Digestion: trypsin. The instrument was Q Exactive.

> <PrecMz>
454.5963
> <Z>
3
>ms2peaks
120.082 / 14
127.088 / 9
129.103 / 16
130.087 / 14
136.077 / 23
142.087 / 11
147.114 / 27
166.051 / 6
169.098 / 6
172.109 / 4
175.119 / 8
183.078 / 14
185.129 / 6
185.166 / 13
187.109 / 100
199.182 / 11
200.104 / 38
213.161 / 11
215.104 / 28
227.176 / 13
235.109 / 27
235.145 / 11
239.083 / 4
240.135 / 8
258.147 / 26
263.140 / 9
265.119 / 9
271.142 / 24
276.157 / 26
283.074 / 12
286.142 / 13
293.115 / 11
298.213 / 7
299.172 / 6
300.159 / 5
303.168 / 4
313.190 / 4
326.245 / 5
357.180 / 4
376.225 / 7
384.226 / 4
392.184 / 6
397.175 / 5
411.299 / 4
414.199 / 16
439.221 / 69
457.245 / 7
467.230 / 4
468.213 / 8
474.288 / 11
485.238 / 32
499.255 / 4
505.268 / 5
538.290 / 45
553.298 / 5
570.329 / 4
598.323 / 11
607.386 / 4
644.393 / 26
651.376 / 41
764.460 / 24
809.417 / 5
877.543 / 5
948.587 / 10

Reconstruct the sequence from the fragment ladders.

The precursor is at m/z 454.5963, its charge is 3+, and its neutral mass is 1360.767 Da.

y ions read from the C-terminal end; the starting point is water plus a proton (19.018):
y1 147.114: +128.096 = K
y2 276.157: +129.043 = E
y3 439.221: +163.064 = Y
y4 538.290: +99.069 = V
y5 651.376: +113.086 = L/I
y6 764.460: +113.084 = L/I
y7 877.543: +113.083 = L/I
y8 948.587: +71.044 = A
Last y ion to whole peptide (MH+): 413.19 = a gap of unknown composition

Reading the b ions from the N-terminus, with a proton (1.007) as the start:
b2 215.104: +214.097 = possibly D + V (order not shown)
b3 286.142: +71.038 = A
b4 414.199: +128.057 = Q
b5 485.238: +71.039 = A
b6 598.323: +113.085 = L/I

Combined: (214.097 Da)AQALLLVYEK. These steps give only the mass of each gap. Leu and Ile weigh the same, so both are written L.

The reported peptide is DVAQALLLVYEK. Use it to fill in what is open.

DV accounts for the 214.097 gap (calc. 214.095).
The peptide's calculated mass is 1360.760 Da.

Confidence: 99%
Identified fragments: 129.103: y1-H2O, 130.087: y1-NH3, 136.077: imm(Y), 147.114: y1, 172.109: internal AQ-CO, 185.129: internal AL, 185.166: internal LV-CO, 187.109: a2, 199.182: internal LL-CO, 200.104: internal AQ, 213.161: internal LV, 215.104: b2, 227.176: internal LL, 235.145: internal VY-CO, 258.147: a3, 263.140: internal VY, 265.119: internal YE-CO, 271.142: internal AQA, 276.157: y2, 286.142: b3, 293.115: internal YE, 298.213: internal ALL, 299.172: internal VAQ, 313.190: internal QAL, 326.245: internal LLV, 376.225: internal LVY, 384.226: internal AQAL, 392.184: internal VYE, 397.175: b4-NH3, 411.299: internal ALLL, 414.199: b4, 439.221: y3, 457.245: a5, 467.230: b5-H2O, 468.213: b5-NH3, 485.238: b5, 505.268: internal LVYE, 538.290: y4, 570.329: a6, 598.323: b6, 651.376: y5, 764.460: y6, 877.543: y7, 948.587: y8